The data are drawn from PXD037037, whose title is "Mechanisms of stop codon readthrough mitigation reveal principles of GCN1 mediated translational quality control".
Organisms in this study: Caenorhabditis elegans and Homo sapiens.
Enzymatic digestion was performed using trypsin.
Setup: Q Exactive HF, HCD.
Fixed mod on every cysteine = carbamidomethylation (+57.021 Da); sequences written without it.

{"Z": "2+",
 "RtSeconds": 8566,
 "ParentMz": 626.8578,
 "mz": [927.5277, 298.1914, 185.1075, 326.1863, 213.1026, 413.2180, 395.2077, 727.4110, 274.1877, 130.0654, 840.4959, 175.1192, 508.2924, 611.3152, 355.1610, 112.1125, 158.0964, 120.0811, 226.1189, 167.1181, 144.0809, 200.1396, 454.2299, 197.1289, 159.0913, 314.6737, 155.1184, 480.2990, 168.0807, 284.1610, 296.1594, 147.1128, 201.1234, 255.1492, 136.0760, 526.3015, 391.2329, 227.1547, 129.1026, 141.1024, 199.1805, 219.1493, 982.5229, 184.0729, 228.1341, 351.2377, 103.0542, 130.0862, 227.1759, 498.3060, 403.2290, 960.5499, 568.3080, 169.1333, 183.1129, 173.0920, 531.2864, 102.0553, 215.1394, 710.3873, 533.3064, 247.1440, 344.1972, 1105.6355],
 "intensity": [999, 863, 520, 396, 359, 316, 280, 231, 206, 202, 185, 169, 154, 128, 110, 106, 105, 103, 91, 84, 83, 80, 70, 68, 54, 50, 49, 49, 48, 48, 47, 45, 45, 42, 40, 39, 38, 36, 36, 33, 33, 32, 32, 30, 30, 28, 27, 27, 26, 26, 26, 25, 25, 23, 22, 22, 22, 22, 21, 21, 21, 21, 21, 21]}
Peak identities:
102.0553 Imm-E
112.1125 a1
159.0913 Imm-W
169.1333 internal VP-CO
175.1192 y1
183.1129 internal SL-H2O
197.1289 internal VP
201.1234 internal SL
226.1189 internal PQ
274.1877 y2
298.1914 a2
314.6737 y5^2+
326.1863 b2
355.1610 internal PQE
395.2077 b3-H2O
403.2290 y3
413.2180 b3
454.2299 internal VPQE
498.3060 a4
508.2924 b4-H2O
526.3015 b4
531.2864 y4
611.3152 y5-NH3
710.3873 y6-NH3
727.4110 y6
840.4959 y7
927.5277 y8
Rank 1: (+26)-LWSLVPQEVR
Probability correct: 0.85
Runners-up: -
Calculated monoisotopic mass: 1251.6976 Da; Mass error: +2.8 ppm; Bond coverage: 8 of 9; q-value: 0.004; Source protein: Large ribosomal subunit protein uL15 (rpl-27a, Q9BKU5); Neutral mass: 1251.701 Da; Order taken from the database: L1-W2